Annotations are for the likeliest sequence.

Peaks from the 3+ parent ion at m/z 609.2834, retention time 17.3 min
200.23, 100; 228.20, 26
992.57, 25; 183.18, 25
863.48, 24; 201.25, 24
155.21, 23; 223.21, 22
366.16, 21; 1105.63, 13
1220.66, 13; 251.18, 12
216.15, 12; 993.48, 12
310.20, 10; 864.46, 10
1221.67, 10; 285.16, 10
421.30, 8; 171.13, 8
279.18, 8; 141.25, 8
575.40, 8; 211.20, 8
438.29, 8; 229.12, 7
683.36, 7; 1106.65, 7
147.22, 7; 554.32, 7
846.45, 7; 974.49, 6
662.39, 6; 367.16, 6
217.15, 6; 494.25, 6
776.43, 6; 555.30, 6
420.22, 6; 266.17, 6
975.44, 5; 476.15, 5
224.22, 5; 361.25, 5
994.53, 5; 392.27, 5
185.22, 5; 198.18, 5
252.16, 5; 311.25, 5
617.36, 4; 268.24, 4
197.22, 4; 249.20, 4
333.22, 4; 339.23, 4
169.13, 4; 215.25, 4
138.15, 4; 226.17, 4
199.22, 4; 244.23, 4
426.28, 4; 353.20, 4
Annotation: 147.22 is y1; 310.20 is y2; 438.29 is y3; 575.40 is y4; 662.39 is y5; 776.43 is y6; 863.48 is y7; 992.57 is y8; 1105.63 is y9; 1220.66 is y10; 228.20 is b2; 285.16 is b3; 421.30 is y3-17; 846.45 is y7-17; 974.49 is y8-18; 211.20 is b2-17; 268.24 is b3-17; 339.23 is b4-17; 426.28 is b5-17; 617.36 is b12-18^2; 200.23 is a2; 864.46 is y7+i; 993.48 is y8+i; 1106.65 is y9+i; 1221.67 is y10+i
Assignment: NLGASYDIESNSHQYK
Est. probability: 99%
Modified residues: none | Chemical formula: C78H116N22O29 | Calculated mass: 1824.8279 Da | Mass error: +0.3 ppm | Share of listed intensity explained: 52% | Cleavages seen: 12 of 15 | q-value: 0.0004 | From protein: Hexamerin 110 (Hex110, A0A7M6UMR7) | Protein's organism: Apis mellifera | Neutral mass: 1824.828 Da | Order taken from the database: N1-L2, A4-Y6

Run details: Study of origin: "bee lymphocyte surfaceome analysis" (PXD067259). Source species: Apis mellifera. Recorded for this sample: material: hemocytes; extract: cell-surface tryptic shaving peptides. Peptides were generated by digestion with trypsin. Instrument used: Orbitrap Exploris 240. Fragmentation used: HCD. Fragment m/z values are accurate only to about 0.5.